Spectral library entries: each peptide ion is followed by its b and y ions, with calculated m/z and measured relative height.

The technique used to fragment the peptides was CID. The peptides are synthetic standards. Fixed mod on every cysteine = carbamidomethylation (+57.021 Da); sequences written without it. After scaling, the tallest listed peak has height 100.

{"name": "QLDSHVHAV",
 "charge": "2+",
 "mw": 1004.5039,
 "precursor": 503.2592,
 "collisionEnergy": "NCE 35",
 "mass": [242.1499,409.2012,425.2507,439.2299,444.2089,764.3686],
 "i": [50,25,25,75,100,100],
 "ann": ["b2","b7(2+)","y4","y8(2+)","b4","y7"]}

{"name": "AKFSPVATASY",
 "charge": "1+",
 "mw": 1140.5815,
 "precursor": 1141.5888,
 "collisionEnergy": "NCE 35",
 "mass": [347.2078,434.2398,441.1980,512.2351,531.2925,611.3035,630.3610,701.3981,708.3563,795.3883,802.4457,873.4828,942.4567,960.5149,1070.5516],
 "i": [1,5,2,5,2,2,26,38,53,18,46,88,52,100,3],
 "ann": ["b3","b4","y4","y5","b5","y6","b6","b7","y7","y8","b8","b9","y9","b10","y10"]}

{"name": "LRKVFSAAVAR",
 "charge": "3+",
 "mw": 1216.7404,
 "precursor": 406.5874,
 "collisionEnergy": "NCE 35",
 "mass": [244.1530,246.1561,322.7158,345.2245,361.2032,366.2318,398.2874,416.2616,437.2689,487.2987,497.3558,574.3307,644.4243],
 "i": [7,33,27,67,7,13,47,100,13,60,20,53,20],
 "ann": ["y5(2+)","y2","b5(2+)","y3","y7(2+)","b6(2+)","b3","y4","b8(2+)","y5","b4","y6","b5"]}

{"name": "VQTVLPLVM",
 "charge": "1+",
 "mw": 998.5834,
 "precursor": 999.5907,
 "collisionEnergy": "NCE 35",
 "mass": [428.2504,459.2636,541.3344,572.3477,638.3872,671.4160,751.4713,772.4637,850.5397],
 "i": [2,90,15,22,5,3,26,4,100],
 "ann": ["b4","y4","b5","y5","b6","y6","b7","y7","b8"]}

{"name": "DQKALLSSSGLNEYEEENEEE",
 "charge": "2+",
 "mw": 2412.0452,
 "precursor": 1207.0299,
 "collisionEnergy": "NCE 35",
 "mass": [372.1878,406.1456,443.2249,494.2589,520.1885,550.8010,556.3090,607.8224,649.2311,669.3930,756.4250,778.2737,843.4570,907.3163,930.4891,947.4393,987.5106,1004.4607,1068.9821,1070.3796,1085.4872,1100.5946,1133.5033,1149.5165,1199.4222,1214.6376,1313.4652,1343.6802,1426.5492,1483.5707,1506.7434,1570.6028,1635.7860,1657.6348,1744.6667,1764.8286,1857.7509,1893.8712,1970.8350],
 "i": [4,2,10,1,16,3,39,3,12,100,42,29,24,36,29,14,15,15,83,74,14,79,88,65,1,9,60,58,13,37,46,38,47,46,99,30,39,29,10],
 "ann": ["b3","y3","b4","b10(2+)","y4","b11(2+)","b5","b12(2+)","y5","b6","b7","y6","b8","y7","b9","b17(2+)","b10","b18(2+)","b19(2+)","y8","y19(2+)","b11","b20(2+)","y20(2+)","y9","b12","y10","b13","y11","y12","b14","y13","b15","y14","y15","b16","y16","b17","y17"]}

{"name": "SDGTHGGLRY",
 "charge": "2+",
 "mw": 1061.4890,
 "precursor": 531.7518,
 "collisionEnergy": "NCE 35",
 "mass": [182.0812,203.0663,260.0877,338.1823,351.6877,361.1354,363.1643,402.2116,430.7223,441.2148,451.2664,488.2358,498.1943,508.2878,555.2158,565.3093,612.2372,702.3682,725.3213,803.4158,860.4373,881.4224],
 "i": [9,3,3,5,43,2,2,7,100,22,8,6,15,15,4,60,1,24,3,1,4,10],
 "ann": ["y1","b2","b3","y2","y6(2+)","b4","b8(2+)","y7(2+)","y8(2+)","b9(2+)","y3","y9(2+)","b5","y4","b6","y5","b7","y6","b8","y7","y8","b9"]}

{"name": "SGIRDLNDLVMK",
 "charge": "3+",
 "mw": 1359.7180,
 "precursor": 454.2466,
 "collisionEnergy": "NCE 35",
 "mass": [145.0608,147.1128,207.6266,245.6565,258.1448,265.1401,278.1533,303.1700,321.6821,360.1915,377.2217,378.7036,414.2459,416.7335,436.2170,490.3058,492.7591,529.2729,542.2933,552.2975,605.3327,607.8135,608.8395,637.3503,642.3569,719.3756,756.3999,871.4268,984.5109,1083.5793],
 "i": [5,8,1,2,4,4,20,3,13,12,72,31,6,7,67,37,20,15,14,29,58,9,100,41,18,40,4,13,3,3],
 "ann": ["b2","y1","b4(2+)","y4(2+)","b3","b5(2+)","y2","y5(2+)","b6(2+)","y6(2+)","y3","b7(2+)","b4","y7(2+)","b8(2+)","y4","b9(2+)","b5","b10(2+)","y9(2+)","y5","b11(2+)","y10(2+)","y11(2+)","b6","y6","b7","b8","b9","b10"]}

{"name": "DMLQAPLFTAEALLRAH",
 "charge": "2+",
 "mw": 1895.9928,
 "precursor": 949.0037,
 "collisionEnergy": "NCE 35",
 "mass": [360.1588,383.2150,440.7536,488.2173,496.2990,559.2545,609.3831,621.3537,656.3073,669.8801,680.4202,705.3986,769.3913,809.4628,825.9699,835.9504,871.4689,880.4999,891.4902,916.4597,981.5476,1017.5074,1088.5444,1128.6160,1217.5870,1241.7001,1288.6241,1338.7528,1401.7083,1409.7899,1514.7924,1537.8485,1670.8934,1741.9305],
 "i": [4,7,2,4,8,13,8,2,2,19,17,16,8,10,20,5,5,17,31,16,20,3,3,15,4,3,3,100,3,23,2,4,6,10],
 "ann": ["b3","y3","y8(2+)","b4","y4","b5","y5","y11(2+)","b6","y12(2+)","y6","y13(2+)","b7","y7","y15(2+)","b15(2+)","b16(2+)","y8","y16(2+)","b8","y9","b9","b10","y10","b11","y11","b12","y12","b13","y13","b14","y14","b15","b16"]}

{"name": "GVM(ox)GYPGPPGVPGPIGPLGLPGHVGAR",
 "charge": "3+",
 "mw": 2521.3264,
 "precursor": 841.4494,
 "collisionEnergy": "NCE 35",
 "mass": [524.2173,537.3143,565.8251,678.2916,693.3791,699.4042,747.9306,775.3444,797.4648,806.4631,863.4846,923.0283,951.5391,1000.0654,1028.4869,1073.6215,1081.5970,1110.1078,1110.5853,1130.6429,1174.6146],
 "i": [10,2,2,1,5,1,10,2,2,6,1,8,4,100,4,1,2,2,3,2,1],
 "ann": ["b5","y11(2+)","y12(2+)","b7","y7","y15(2+)","y16(2+)","b8","y17(2+)","y8","y9","y20(2+)","y21(2+)","y22(2+)","b11","y11","y23(2+)","y24(2+)","b24(2+)","y12","b26(2+)"]}

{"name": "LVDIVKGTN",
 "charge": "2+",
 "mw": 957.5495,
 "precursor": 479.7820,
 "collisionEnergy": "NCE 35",
 "mass": [213.1598,291.1299,328.1867,373.7058,413.7553,419.2249,423.2400,441.2708,518.2933,540.3392,631.3774,668.4341,725.4556,746.4043,826.5033,845.4727],
 "i": [31,4,12,1,10,10,3,14,26,9,10,4,8,100,8,2],
 "ann": ["b2","y3","b3","y7(2+)","b8(2+)","y4","y8(2+)","b4","y5","b5","y6","b6","b7","y7","b8","y8"]}

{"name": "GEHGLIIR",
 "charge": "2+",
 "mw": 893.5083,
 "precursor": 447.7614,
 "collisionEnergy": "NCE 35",
 "mass": [175.1190,187.0713,288.2030,324.1302,354.7294,381.1517,401.2871,419.2507,494.2358,514.3712,571.3926,607.3198,708.4515,720.4039],
 "i": [3,2,7,9,100,4,11,3,4,7,42,3,5,2],
 "ann": ["y1","b2","y2","b3","y6(2+)","b4","y3","y7(2+)","b5","y4","y5","b6","y6","b7"]}

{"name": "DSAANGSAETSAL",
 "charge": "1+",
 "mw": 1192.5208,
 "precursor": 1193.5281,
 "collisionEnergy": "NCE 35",
 "mass": [459.1834,591.2985,603.2369,674.2740,678.3304,735.3519,803.3166,849.3948,904.3643,920.4319,991.4691,1062.4335,1078.5011],
 "i": [1,4,5,9,3,9,27,19,37,20,57,100,3],
 "ann": ["b5","y6","b7","b8","y7","y8","b9","y9","b10","y10","y11","b12","y12"]}